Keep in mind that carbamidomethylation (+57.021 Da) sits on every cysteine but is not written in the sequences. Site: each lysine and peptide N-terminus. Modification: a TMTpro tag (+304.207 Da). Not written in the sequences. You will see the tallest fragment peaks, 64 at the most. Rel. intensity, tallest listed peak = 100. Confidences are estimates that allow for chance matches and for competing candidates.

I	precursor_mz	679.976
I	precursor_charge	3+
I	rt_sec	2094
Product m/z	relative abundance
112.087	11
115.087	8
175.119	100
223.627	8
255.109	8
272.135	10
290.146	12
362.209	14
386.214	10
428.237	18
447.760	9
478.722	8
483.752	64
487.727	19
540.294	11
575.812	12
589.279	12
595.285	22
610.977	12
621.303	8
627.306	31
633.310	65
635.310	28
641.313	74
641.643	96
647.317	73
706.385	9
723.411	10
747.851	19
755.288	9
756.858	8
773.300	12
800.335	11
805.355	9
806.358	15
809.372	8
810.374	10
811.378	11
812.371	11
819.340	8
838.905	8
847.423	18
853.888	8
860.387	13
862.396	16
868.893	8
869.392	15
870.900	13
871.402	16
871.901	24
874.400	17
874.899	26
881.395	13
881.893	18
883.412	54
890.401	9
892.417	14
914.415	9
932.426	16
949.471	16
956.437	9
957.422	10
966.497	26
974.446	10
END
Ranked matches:
1) FRDQDLAS(ph)CDRDR - 0.99
Mods: phosphorylation on S8; Calculated monoisotopic mass: 2036.9060 Da; Share of listed intensity explained: 41%; Backbone bonds with an ion: 7 of 12; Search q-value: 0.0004; Protein: Putative RNA-binding protein Luc7-like 2 (LUC7L2, Q9Y383); Organism: Homo sapiens
Fragment assignments: 112.087 -> imm. R-17, 175.119 -> y1, 223.627 -> y3^2+, 272.135 -> y2-18, 290.146 -> y2, 362.209 -> b3^2+, 428.237 -> y3-18, 483.752 -> b5^2+, 487.727 -> y8-98^2+, 540.294 -> b6^2+, 575.812 -> b7^2+, 647.317 -> p-98^3+, 706.385 -> b3-17, 723.411 -> b3, 747.851 -> b10-98^2+, 874.899 -> b11^2+, 883.412 -> b12-98^2+, 949.471 -> b5-17, 966.497 -> b5, 974.446 -> y8-98

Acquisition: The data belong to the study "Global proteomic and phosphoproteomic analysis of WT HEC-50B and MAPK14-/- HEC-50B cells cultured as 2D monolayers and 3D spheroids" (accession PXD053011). Sample species: Homo sapiens. Recorded for this sample: strain: HEC-50B; material: cells; time: 12 days culture; extract: phosphopeptides (Fe-NTA enrichment); mixed conditions: wild type and MAPK14 knockout, 2D monolayer and 3D spheroid; fraction: 2. Peptides were produced with trypsin as the protease. Instrument: Orbitrap Exploris 480 (fragmentation by HCD).